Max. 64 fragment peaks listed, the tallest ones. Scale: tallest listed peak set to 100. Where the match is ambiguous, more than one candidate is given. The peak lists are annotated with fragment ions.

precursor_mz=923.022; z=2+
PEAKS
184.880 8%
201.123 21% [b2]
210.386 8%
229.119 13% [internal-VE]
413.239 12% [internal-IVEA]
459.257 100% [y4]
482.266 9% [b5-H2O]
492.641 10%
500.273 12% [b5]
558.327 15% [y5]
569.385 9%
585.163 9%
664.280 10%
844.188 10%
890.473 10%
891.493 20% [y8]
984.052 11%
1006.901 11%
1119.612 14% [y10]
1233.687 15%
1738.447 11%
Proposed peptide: SIVEALIDIVSFVPQSK - high
Mods: none; Chemical formula: C85H141N19O26; Calculated mass: 1844.0295 Da; Cleavages seen: 6 of 16; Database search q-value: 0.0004; From protein: Coatomer subunit gamma (SEC21, P32074); Position in protein: 435-451

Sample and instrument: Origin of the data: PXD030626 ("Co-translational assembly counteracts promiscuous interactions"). Sample organism: Saccharomyces cerevisiae. Conditions of this sample: material: affinity pull-down eluate. The peptides come from proteins digested with trypsin. The mass spectrometer used for acquisition was Orbitrap Fusion Lumos. The software merged each recognised isotope cluster into one peak at charge 1.